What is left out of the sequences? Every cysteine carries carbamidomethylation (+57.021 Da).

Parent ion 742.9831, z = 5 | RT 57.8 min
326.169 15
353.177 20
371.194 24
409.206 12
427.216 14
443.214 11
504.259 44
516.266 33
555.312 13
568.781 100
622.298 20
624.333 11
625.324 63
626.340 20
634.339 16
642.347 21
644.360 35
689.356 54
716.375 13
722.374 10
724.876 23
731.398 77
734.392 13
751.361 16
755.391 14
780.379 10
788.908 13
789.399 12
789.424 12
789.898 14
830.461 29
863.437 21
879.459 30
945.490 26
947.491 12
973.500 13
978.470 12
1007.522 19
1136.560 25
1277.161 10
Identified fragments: 516.266 (y5) | 644.360 (y6) | 731.398 (y7) | 830.461 (y8) | 945.490 (y9) | 947.491 (y17(2+)) | 879.459 (b7) | 1007.522 (b8) | 504.259 (b8(2+)) | 1136.560 (b9) | 568.781 (b9(2+)) | 625.324 (b10(2+)) | 689.356 (b11(2+)) | 724.876 (b12(2+)) | 788.908 (b13(2+)) | 780.379 (b13-17(2+)) | 326.169 (internal-PDL) | 371.194 (internal-EIQ) | 443.214 (internal-IDVD)
Possible identities:
* KLHEEEIQELQAQIQEQHVQIDVDVSKPDLTA - high, 90%
Modifications: none
Precursor mass error: -0.2 ppm
Cleavages seen: 13 of 31
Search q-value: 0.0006
Taxon: Homo sapiens
Specificity: one end was not made by the enzyme

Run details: Species: Homo sapiens. For digestion, trypsin was used.